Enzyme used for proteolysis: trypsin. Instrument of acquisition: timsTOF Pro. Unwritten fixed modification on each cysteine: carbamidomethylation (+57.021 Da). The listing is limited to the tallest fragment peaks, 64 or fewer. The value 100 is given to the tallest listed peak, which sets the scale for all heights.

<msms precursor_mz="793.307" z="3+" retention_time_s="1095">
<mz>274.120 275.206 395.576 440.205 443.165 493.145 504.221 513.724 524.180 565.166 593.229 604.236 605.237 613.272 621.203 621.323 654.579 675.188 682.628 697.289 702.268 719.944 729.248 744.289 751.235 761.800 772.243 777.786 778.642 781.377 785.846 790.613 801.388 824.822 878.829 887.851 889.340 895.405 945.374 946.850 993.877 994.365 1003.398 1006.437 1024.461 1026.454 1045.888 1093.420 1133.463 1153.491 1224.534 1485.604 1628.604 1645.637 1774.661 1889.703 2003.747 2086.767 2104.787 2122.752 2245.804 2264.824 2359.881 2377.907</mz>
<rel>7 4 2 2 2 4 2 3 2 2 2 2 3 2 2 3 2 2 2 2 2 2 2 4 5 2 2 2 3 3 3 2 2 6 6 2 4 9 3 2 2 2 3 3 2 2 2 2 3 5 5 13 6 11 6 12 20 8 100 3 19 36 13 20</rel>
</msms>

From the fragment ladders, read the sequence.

In neutral form, the 3+ precursor at m/z 793.307 has a mass of 2376.899 Da.

From a start of water plus a proton (19.018), the y ions read from the C-terminal end:
y2 275.206: +256.188 = a gap consistent with K + K
y ion 781.377: +506.171 = a gap, not read here
y ion 895.405: +114.028 = N
y ion 1024.461: +129.056 = E
y ion 1153.491: +129.030 = E
y ion 1224.534: +71.043 = A
y ion 1485.604: +261.070 = maybe C(+57.02) + T, or M(+15.99) + N; order not shown
y ion 1645.637: +160.033 = C(+57.02)
y ion 1774.661: +129.024 = E
y ion 1889.703: +115.042 = D
y ion 2003.747: +114.044 = N
y ion 2104.787: +101.040 = T
y ion 2264.824: +160.037 = C(+57.02)
What is left from the last y ion to MH+: 113.08 = L/I

b series, reading in from the N-terminus, initial value a proton (1.007):
b2 274.120: +273.113 = maybe C(+57.02) + L/I, or S + W; order not shown
b ion 604.236: +330.116 = a gap, not read here
b ion 994.365: +390.129 = a gap, not read here

The complement of y 1485.604 lies 101.06 from b 994.365: T
The complement of y 1224.534 lies 160.01 from b 994.365: C(+57.02)

Result: LCTNDECTCAEEN(506.171 Da)(256.188 Da), incomplete where a mass is shown. Each L may be isoleucine.

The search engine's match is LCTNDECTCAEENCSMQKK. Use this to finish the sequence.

The gap of 506.171 is C[+57.0215]SMQ, calculated 506.162.
The gap of 256.188 is KK, calculated 256.190.
Calculated mass 2376.911 Da; observed 2376.899 Da.

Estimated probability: 99%
Labelled peaks:
| m/z | ion |
|---|---|
| 2104.787 | y_17+ |
| 2264.824 | y_18+ |
| 2003.747 | y_16+ |
| 2377.907 | precursor+ |
| 1485.604 | y_12+ |
| 1889.703 | y_15+ |
| 1645.637 | y_13+ |
| 895.405 | y_7+ |
| 2086.767 | y_17-H2O+ |
| 274.120 | b_2+ |
| 1628.604 | y_13-NH3+ |
| 1774.661 | y_14+ |
| 878.829 | y_14-H2O++ |
| 1153.491 | y_9+ |
| 1224.534 | y_10+ |
| 275.206 | y_2+ |
| 945.374 | y_15++ |
| 1006.437 | y_8-H2O+ |
| 781.377 | y_6+ |
| 604.236 | b_5+ |
| 993.877 | y_16-NH3++ |
| 994.365 | b_8+ |
| 1024.461 | y_8+ |
| 702.268 | y_17+++ |
| 504.221 | y_8-NH3++ |
| 887.851 | y_14++ |